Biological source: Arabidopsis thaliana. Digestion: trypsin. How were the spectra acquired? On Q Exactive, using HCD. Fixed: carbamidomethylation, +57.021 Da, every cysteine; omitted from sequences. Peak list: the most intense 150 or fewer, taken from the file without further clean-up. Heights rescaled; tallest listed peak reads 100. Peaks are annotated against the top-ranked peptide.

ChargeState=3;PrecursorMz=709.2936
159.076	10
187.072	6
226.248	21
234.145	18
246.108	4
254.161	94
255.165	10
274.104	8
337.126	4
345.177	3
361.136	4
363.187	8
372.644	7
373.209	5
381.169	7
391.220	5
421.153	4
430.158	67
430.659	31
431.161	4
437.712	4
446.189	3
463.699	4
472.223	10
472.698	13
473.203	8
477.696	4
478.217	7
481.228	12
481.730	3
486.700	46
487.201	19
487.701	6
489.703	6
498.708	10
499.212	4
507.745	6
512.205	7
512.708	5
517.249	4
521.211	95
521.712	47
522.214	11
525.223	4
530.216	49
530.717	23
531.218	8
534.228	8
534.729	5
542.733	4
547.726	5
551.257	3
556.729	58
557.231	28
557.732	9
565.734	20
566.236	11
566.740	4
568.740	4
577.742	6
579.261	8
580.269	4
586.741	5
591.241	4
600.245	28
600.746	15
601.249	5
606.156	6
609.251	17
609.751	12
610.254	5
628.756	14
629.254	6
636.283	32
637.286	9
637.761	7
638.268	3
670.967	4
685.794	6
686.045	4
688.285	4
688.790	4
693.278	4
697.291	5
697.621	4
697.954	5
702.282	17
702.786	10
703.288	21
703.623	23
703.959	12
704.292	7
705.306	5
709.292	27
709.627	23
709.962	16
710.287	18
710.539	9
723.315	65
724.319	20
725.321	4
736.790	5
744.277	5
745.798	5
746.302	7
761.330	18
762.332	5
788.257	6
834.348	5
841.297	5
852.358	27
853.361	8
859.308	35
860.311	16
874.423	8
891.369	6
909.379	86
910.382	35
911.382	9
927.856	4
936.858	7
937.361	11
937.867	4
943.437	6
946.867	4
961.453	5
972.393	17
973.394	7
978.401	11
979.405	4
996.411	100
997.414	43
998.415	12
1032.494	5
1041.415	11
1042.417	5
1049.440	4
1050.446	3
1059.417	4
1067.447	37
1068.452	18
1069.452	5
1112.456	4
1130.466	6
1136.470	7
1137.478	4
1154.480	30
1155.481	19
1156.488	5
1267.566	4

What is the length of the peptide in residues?
It contains 20 residues.

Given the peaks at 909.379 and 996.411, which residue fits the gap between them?
It works out to 87.032, which fits serine (S) (residue mass 87.032).

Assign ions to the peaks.
159.076: SA internal
187.072: DA internal
234.145: y2
246.108: SAS internal
254.161: b2
255.165: b2 isotope
274.104: SGE internal
337.126: b5++
345.177: y3-H2O
361.136: SGES internal
363.187: y3
372.644: b6++
373.209: b3-H2O
381.169: b7-H3PO4++
391.220: b3
421.153: b7-H2O++
430.158: b7++
430.659: b7++ isotope
431.161: b7++ 2nd isotope
437.712: b8-H3PO4++
446.189: y9-H2O++
477.696: b8-H2O++
478.217: y4
481.228: b9-H3PO4++
481.730: b9-H3PO4++ isotope
486.700: b8++
487.201: b8++ isotope
487.701: b8++ 2nd isotope
489.703: y10-H2O++
498.708: y10++
499.212: y10++ isotope
521.211: b9-H2O++
521.712: b9-H2O++ isotope
522.214: b9-H2O++ 2nd isotope
525.223: y11-H2O++
530.216: b9++
530.717: b9++ isotope
531.218: b9++ 2nd isotope
534.228: y11++
534.729: y11++ isotope
556.729: b10-H2O++
557.231: b10-H2O++ isotope
557.732: b10-H2O++ 2nd isotope
565.734: b10++
566.236: b10++ isotope
566.740: b10++ 2nd isotope
568.740: y12-H2O++
577.742: y12++
579.261: y5
580.269: y5 isotope
600.245: b11-H2O++
600.746: b11-H2O++ isotope
601.249: b11-H2O++ 2nd isotope
609.251: b11++
609.751: b11++ isotope
610.254: b11++ 2nd isotope
628.756: b12-H2O++
629.254: b12-H2O++ isotope
636.283: y6
637.286: y6 isotope
637.761: b12++
638.268: b12++ isotope
693.278: b13-H2O++
702.282: b13++
702.786: b13++ isotope
703.288: prec-H2O+++
703.623: prec-H2O+++ isotope
703.959: prec-H2O+++ 2nd isotope
704.292: prec-H2O+++ 3rd isotope
705.306: y7-H2O
709.292: prec+++
709.627: prec+++ isotope
709.962: prec+++ 2nd isotope
723.315: y7
724.319: y7 isotope
725.321: y7 2nd isotope
736.790: b14-H2O++
744.277: b6
745.798: b14++
746.302: b14++ isotope
761.330: b7-H3PO4
762.332: b7-H3PO4 isotope
834.348: y8-H2O
841.297: b7-H2O
852.358: y8
853.361: y8 isotope
859.308: b7
860.311: b7 isotope
874.423: b8-H3PO4
891.369: y9-H2O
909.379: y9
910.382: y9 isotope
911.382: y9 2nd isotope
927.856: y18-H2O++
936.858: y18++
937.361: y18++ isotope
937.867: y18++ 2nd isotope
946.867: b18++
961.453: b9-H3PO4
972.393: b8
973.394: b8 isotope
978.401: y10-H2O
979.405: y10-H2O isotope
996.411: y10
997.414: y10 isotope
998.415: y10 2nd isotope
1032.494: b10-H3PO4
1041.415: b9-H2O
1042.417: b9-H2O isotope
1049.440: y11-H2O
1050.446: y11-H2O isotope
1059.417: b9
1067.447: y11
1068.452: y11 isotope
1069.452: y11 2nd isotope
1112.456: b10-H2O
1130.466: b10
1136.470: y12-H2O
1137.478: y12-H2O isotope
1154.480: y12
1155.481: y12 isotope
1156.488: y12 2nd isotope
1267.566: y13

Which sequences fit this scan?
{"RPHS[Phospho]DADLSASGESGTDESK": "99%"}

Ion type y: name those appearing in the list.
y2, y3, y4, y5, y6, y7, y8, y9, y10, y11, y12, y13 and y18.

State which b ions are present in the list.
b2, b3, b5, b6, b7, b8, b9, b10, b11, b12, b13, b14 and b18.